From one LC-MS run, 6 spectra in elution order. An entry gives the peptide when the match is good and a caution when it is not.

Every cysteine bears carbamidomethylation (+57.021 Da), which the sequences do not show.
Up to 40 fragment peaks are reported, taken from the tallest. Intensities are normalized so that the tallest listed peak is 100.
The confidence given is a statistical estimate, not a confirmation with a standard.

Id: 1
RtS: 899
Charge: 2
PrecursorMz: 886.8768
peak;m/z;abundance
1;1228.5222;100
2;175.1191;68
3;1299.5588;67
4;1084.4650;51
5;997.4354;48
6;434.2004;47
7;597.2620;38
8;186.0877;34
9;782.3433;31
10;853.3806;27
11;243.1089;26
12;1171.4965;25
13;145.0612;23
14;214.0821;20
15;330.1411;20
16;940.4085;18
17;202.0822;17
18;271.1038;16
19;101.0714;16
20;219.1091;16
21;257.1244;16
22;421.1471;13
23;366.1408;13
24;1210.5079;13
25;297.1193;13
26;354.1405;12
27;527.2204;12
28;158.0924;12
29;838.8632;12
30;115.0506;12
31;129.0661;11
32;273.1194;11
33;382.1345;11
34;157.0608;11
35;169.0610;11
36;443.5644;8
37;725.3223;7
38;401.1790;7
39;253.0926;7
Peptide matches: {"GSSGGQAGSSGSAGQYGSDR": 0.99}
Bonds covered: 13 of 19; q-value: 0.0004; Residues the ladder does not order: G1-S2, S3-Q6, G17-D19
Fragment annotation: imm(Q) at 101.0714 | internal GG at 115.0506 | internal AG at 129.0661 | b2 at 145.0612 | y1-NH3 at 158.0924 | y1 at 175.1191 | internal GQ at 186.0877 | internal SGG at 202.0822 | b3-H2O at 214.0821 | internal GGQ at 243.1089 | internal GQA at 257.1244 | b4-H2O at 271.1038 | y2-NH3 at 273.1194 | internal SGGQ at 330.1411 | y4 at 434.2004 | b7-H2O at 527.2204 | y5 at 597.2620 | y6 at 725.3223 | y7 at 782.3433 | y8 at 853.3806 | y9 at 940.4085 | y10 at 997.4354 | y11 at 1084.4650 | y12 at 1171.4965 | y13-H2O at 1210.5079 | y13 at 1228.5222 | y14 at 1299.5588

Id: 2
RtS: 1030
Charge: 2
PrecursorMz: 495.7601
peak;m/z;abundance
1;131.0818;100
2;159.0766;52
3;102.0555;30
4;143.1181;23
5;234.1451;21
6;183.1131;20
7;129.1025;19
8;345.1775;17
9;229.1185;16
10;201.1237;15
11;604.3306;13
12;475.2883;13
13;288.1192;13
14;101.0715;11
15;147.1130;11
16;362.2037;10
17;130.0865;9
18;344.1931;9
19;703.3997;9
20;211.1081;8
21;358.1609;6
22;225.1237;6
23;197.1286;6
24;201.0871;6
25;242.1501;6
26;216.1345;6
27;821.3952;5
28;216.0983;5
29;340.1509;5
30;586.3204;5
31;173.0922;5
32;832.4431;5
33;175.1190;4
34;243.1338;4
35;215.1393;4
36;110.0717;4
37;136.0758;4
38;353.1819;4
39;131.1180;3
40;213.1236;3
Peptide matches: {"SAEVELQSK": 0.99}
Bonds covered: 7 of 8; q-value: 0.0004; Residues the ladder does not order: S1-A2
Fragment annotation: imm(Q) at 101.0715 | imm(E) at 102.0555 | y1-H2O at 129.1025 | y1-NH3 at 130.0865 | a2 at 131.0818 | y1 at 147.1130 | b2 at 159.0766 | internal AE-CO at 173.0922 | internal AE at 201.0871 | internal EV-CO at 201.1237 | internal EV-H2O at 211.1081 | internal EL-CO at 215.1393 | internal QS at 216.0983 | y2-H2O at 216.1345 | internal EL-H2O at 225.1237 | internal EV at 229.1185 | y2 at 234.1451 | internal LQ at 242.1501 | internal EL at 243.1338 | b3 at 288.1192 | internal EVE-H2O at 340.1509 | y3-H2O at 344.1931 | y3-NH3 at 345.1775 | internal EVE at 358.1609 | y3 at 362.2037 | y4 at 475.2883 | y5-H2O at 586.3204 | y5 at 604.3306 | y6 at 703.3997 | y7 at 832.4431

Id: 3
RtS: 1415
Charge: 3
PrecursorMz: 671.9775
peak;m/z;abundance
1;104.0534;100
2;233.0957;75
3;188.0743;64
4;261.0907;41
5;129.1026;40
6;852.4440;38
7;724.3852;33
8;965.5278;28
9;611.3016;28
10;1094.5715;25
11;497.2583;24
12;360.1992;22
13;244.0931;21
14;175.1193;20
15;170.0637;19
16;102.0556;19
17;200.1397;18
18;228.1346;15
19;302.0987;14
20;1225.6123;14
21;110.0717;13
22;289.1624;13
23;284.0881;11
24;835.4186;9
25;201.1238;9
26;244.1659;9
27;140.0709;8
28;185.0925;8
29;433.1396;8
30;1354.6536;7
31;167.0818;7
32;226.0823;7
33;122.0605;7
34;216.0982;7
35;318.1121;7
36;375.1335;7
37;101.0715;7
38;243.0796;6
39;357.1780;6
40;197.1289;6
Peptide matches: {"MEGDLNEMEIQLNHANR": 0.99}
Bonds covered: 14 of 16; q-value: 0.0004; Residues the ladder does not order: M1-E2, L5-N6
Fragment annotation: imm(Q) at 101.0715 | imm(E) at 102.0556 | imm(M) at 104.0534 | imm(H) at 110.0717 | y1 at 175.1193 | internal LN-CO at 200.1397 | internal NE-CO at 216.0982 | internal NE-H2O at 226.0823 | internal LN at 228.1346 | a2 at 233.0957 | b2-H2O at 243.0796 | internal NE at 244.0931 | b2 at 261.0907 | internal EGD-H2O at 284.0881 | y2 at 289.1624 | internal EGD at 302.0987 | b3 at 318.1121 | internal LNE at 357.1780 | y3 at 360.1992 | internal NEM at 375.1335 | b4 at 433.1396 | y4 at 497.2583 | y5 at 611.3016 | y6 at 724.3852 | y7-NH3 at 835.4186 | y7 at 852.4440 | y8 at 965.5278 | y9 at 1094.5715 | y10 at 1225.6123 | y11 at 1354.6536

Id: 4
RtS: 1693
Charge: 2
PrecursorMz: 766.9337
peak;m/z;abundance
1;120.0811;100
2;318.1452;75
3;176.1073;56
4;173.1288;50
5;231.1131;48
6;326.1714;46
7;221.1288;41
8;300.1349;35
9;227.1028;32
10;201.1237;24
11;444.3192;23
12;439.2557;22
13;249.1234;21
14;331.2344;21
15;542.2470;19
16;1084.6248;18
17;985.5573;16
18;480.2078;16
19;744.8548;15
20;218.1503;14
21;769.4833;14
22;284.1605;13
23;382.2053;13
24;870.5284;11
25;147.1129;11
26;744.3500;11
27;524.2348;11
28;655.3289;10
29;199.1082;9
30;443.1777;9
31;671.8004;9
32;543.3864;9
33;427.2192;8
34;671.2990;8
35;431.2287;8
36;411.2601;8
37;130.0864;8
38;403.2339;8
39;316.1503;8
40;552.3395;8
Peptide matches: {"FTSIVDTPEVILAK": 0.99}
Bonds covered: 10 of 13; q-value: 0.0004; Residues the ladder does not order: F1-T2, S3-I4, P8-E9
Fragment annotation: imm(F) at 120.0811 | y1-NH3 at 130.0864 | y1 at 147.1129 | internal TP at 199.1082 | y2-NH3 at 201.1237 | y2 at 218.1503 | a2 at 221.1288 | internal PE at 227.1028 | b2-H2O at 231.1131 | b2 at 249.1234 | internal VDT at 316.1503 | b3-H2O at 318.1452 | internal PEV at 326.1714 | y3 at 331.2344 | internal TPEV at 427.2192 | b4-H2O at 431.2287 | internal PEVI at 439.2557 | internal DTPE at 443.1777 | y4 at 444.3192 | y5 at 543.3864 | internal PEVIL at 552.3395 | y7 at 769.4833 | y8 at 870.5284 | y9 at 985.5573 | y10 at 1084.6248

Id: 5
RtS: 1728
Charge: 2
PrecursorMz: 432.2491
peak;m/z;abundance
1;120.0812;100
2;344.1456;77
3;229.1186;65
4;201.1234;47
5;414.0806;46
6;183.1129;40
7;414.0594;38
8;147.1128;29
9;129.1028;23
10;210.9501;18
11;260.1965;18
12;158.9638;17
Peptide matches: {"LDDLFLK": 0.60}
Fragment annotation: imm(F) at 120.0812 | y1-H2O at 129.1028 | y1 at 147.1128 | a2 at 201.1234 | b2 at 229.1186 | y2 at 260.1965 | b3 at 344.1456

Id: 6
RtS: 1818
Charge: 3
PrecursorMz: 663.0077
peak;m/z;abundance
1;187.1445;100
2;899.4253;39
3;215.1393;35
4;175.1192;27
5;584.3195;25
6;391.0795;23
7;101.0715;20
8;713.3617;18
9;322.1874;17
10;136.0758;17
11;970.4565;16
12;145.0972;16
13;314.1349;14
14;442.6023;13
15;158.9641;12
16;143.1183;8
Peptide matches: {"TLETTISGLTAGEEYVFR": 0.90}
Bonds covered: 7 of 17; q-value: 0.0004; Residues the ladder does not order: T1-L2, E3-T10, G12-E13, Y15-V16
Fragment annotation: imm(Y) at 136.0758 | y1 at 175.1192 | a2 at 187.1445 | b2 at 215.1393 | y2 at 322.1874 | y4 at 584.3195 | y5 at 713.3617 | y7 at 899.4253 | y8 at 970.4565

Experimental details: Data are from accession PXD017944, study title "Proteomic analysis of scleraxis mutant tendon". Species: Mus musculus. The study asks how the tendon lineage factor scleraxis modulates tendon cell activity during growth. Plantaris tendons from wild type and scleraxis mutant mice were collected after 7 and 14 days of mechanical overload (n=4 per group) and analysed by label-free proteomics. Plantaris tendon proteins extracted with 4 M guanidine-HCl; soluble fraction digested with trypsin on StrataClean resin after DTT reduction and iodoacetamide alkylation; nano LC-MS/MS on Ultimate 3000 coupled to Q Exactive. Recorded for this sample: material: plantaris tendon; genotype: scleraxis mutant; treatment: mechanical overload; time: 14 days overload; extract: 4 M guanidine-HCl soluble fraction. The protease here was trypsin. MS used: Q Exactive.